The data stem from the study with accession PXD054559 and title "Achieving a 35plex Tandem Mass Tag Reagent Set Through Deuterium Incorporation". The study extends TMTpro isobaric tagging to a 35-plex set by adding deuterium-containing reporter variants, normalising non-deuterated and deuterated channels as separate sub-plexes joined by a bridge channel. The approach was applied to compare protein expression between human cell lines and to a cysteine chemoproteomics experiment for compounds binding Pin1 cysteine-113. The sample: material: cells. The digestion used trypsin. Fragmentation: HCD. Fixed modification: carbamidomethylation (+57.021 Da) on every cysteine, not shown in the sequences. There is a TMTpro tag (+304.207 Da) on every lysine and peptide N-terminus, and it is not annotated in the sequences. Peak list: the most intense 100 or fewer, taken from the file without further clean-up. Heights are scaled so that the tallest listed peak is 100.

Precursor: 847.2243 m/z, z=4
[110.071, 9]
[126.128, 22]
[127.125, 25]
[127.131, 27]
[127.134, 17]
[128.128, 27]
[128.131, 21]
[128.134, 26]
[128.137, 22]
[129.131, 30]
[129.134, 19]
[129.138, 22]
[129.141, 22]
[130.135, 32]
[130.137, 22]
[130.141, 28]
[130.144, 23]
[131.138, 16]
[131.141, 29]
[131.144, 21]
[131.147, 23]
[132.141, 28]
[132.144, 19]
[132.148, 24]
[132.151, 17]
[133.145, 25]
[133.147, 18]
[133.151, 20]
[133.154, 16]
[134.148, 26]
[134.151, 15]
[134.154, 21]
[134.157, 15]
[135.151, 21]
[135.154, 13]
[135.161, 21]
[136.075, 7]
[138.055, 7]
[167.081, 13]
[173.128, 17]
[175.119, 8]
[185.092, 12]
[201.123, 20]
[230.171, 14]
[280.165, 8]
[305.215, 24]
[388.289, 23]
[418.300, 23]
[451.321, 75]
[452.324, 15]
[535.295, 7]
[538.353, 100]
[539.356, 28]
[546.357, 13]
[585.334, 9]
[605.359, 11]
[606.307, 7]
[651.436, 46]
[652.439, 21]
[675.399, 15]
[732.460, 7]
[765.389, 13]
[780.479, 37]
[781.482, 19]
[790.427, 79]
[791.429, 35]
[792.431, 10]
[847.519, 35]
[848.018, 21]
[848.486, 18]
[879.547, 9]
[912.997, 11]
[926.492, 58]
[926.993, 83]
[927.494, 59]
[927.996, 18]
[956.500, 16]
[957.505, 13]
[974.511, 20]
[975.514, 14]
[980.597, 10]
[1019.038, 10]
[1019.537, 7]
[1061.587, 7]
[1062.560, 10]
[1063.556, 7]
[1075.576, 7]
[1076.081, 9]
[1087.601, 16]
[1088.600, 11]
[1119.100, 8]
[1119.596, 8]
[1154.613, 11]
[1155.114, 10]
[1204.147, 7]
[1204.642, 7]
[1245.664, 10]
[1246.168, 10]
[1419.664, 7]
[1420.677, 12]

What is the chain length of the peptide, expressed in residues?
Length: 23 residues.

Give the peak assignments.
538.35: y2+
926.99: b11++ isotope
790.43: b4+
451.32: y1+
927.49: b11++ 2nd isotope
926.49: b11++
651.44: y3+
780.48: y4+
791.43: b4+ isotope
130.14: reporter ion
129.13: reporter ion
131.14: reporter ion
539.36: y2+ isotope
132.14: reporter ion
130.14: reporter ion
128.13: reporter ion
127.13: reporter ion
134.15: reporter ion
128.13: reporter ion
133.15: reporter ion
127.13: reporter ion
132.15: reporter ion
305.22: whole tag
131.15: reporter ion
130.14: reporter ion
418.30: b1+
128.14: reporter ion
126.13: reporter ion
130.14: reporter ion
129.14: reporter ion
129.14: reporter ion
131.14: reporter ion
134.15: reporter ion
135.15: reporter ion
128.13: reporter ion
652.44: y3+ isotope
135.16: reporter ion
133.15: reporter ion
974.51: b6+
201.12: internal-SL
132.14: reporter ion
129.13: reporter ion
781.48: y4+ isotope
133.15: reporter ion
928.00: b11++ 3rd isotope
173.13: internal-SL-CO
132.15: reporter ion
127.13: reporter ion
131.14: reporter ion
956.50: b6-H2O+
1087.60: b7+
133.15: reporter ion
134.16: reporter ion
452.32: y1+ isotope
134.15: reporter ion
675.40: b3+
975.51: b6+ isotope
135.15: reporter ion
167.08: internal-PS-H2O
765.39: internal-CGDK
957.51: b6-H2O+ isotope
546.36: b2+
1420.68: b10+ isotope
185.09: internal-PS
1088.60: b7+ isotope
605.36: internal-GDK
1245.66: b18-NH3++
1246.17: b18-NH3++ isotope
980.60: y6+
792.43: b4+ 2nd isotope
879.55: y5+
1419.66: b10+

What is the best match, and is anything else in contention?
IQEDPSLCGDKPSISAVTVELSK (0.99)